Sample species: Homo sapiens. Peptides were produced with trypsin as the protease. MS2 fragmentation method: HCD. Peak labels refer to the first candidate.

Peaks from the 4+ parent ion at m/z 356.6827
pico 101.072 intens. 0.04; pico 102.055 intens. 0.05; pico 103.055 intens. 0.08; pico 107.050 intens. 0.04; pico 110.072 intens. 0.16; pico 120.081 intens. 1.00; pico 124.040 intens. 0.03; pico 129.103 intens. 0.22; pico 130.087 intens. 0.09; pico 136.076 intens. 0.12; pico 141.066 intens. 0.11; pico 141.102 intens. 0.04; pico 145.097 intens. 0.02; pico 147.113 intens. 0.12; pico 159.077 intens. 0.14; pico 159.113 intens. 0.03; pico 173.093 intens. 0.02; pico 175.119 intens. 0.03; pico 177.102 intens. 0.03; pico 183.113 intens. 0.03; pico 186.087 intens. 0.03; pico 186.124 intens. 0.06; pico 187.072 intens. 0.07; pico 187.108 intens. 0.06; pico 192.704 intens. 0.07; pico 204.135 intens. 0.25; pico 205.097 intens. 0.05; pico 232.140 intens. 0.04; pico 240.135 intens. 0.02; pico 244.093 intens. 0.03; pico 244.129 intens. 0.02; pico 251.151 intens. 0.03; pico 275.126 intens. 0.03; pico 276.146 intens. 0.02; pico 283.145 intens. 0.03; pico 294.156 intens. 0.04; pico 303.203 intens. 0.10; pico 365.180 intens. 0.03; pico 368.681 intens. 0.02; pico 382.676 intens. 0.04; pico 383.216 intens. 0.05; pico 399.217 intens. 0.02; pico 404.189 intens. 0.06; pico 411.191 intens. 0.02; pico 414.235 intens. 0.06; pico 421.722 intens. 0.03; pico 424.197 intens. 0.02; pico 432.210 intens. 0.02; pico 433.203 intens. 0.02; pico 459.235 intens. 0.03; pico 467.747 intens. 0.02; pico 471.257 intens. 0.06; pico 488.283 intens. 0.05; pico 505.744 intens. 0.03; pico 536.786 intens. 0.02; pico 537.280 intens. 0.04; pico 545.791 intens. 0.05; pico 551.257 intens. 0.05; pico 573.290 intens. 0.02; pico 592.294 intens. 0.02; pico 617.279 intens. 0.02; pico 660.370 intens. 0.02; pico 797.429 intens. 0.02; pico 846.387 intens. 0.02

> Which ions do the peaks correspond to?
{"y1": 147.11, "y2": 204.14, "y3": 303.20, "y5": 488.28, "y7": 660.37, "y8": 797.43, "y8²⁺": 399.22, "y9²⁺": 467.75, "y11²⁺": 545.79, "b2": 205.10, "b7²⁺": 382.68, "b8²⁺": 433.20, "y1-H2O": 129.10, "y1-NH3": 130.09, "y2-H2O": 186.12, "y2-NH3": 187.11, "y4-NH3": 414.24, "y5-NH3": 471.26, "y9-NH3²⁺": 459.24, "y11-H2O²⁺": 536.79, "y11-NH3²⁺": 537.28, "b8-H2O²⁺": 424.20, "a2": 177.10, "internal TA-CO": 145.10, "internal GQ[Deamidated]-CO": 159.08, "internal TA": 173.09, "internal GQ": 186.09, "internal GQ[Deamidated]": 187.07, "internal GQ[Deamidated]G": 244.09, "internal HH": 275.13, "internal GVH": 294.16, "Q immonium": 101.07, "H immonium": 110.07, "F immonium": 120.08}

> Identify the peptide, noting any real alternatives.
#1 FGQ[Deamidated]GVHHTAGQVGK, probability 0.99

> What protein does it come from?
Suprabasin (SBSN, Q6UWP8), residues 278 to 291.

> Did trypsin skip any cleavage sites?
Missed sites: 0.